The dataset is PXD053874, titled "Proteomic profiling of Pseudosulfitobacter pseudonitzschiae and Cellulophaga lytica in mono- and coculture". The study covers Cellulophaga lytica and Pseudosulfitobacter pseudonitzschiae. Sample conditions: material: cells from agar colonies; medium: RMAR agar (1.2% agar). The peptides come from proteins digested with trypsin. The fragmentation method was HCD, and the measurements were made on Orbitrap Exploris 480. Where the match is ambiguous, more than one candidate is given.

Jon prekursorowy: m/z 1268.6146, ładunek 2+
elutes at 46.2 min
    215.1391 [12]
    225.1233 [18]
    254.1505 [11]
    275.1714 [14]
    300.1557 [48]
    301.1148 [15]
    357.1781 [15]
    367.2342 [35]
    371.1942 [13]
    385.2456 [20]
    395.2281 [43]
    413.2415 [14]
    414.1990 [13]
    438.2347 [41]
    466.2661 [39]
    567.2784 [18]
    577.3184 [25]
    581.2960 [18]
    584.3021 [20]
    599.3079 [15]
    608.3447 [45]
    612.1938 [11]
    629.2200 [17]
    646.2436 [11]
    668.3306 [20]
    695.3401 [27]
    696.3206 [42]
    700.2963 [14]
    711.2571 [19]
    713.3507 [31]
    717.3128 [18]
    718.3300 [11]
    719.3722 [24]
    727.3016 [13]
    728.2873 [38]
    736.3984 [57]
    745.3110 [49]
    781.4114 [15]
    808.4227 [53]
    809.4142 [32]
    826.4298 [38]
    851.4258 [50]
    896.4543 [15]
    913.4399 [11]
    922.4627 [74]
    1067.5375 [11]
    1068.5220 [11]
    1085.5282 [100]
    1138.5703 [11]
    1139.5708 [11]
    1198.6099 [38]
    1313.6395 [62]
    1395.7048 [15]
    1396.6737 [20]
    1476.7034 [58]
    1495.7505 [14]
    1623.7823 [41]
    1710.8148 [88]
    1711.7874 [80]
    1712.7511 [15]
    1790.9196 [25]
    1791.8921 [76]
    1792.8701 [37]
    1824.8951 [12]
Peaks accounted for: [(215.1391, "a2"), (225.1233, "b2-H2O"), (275.1714, "y2"), (300.1557, "b3"), (301.1148, "int ADN"), (357.1781, "int GLAD"), (385.2456, "a4"), (395.2281, "b4-H2O"), (413.2415, "b4"), (414.1990, "int LADN"), (438.2347, "y3"), (466.2661, "b5-H2O"), (581.2960, "b6-H2O"), (599.3079, "b6"), (608.3447, "y5"), (695.3401, "b7-H2O"), (696.3206, "b7-NH3"), (713.3507, "b7"), (719.3722, "y6-NH3"), (736.3984, "y6"), (808.4227, "b8-H2O"), (809.4142, "b8-NH3"), (826.4298, "b8"), (851.4258, "y7"), (922.4627, "y8"), (1085.5282, "y9"), (1198.6099, "y10"), (1313.6395, "y11"), (1476.7034, "y12"), (1623.7823, "y13"), (1710.8148, "y14")]
Interpretation: ELGLADNISFYDIYADQGLYQK
Confidence: 99%
Elemental formula: C116H170N26O38
Monoisotopic mass: 2535.2169 Da
Precursor error: -0.9 ppm
Bond coverage: 16 of 21
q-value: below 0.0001
Taxon: Cellulophaga lytica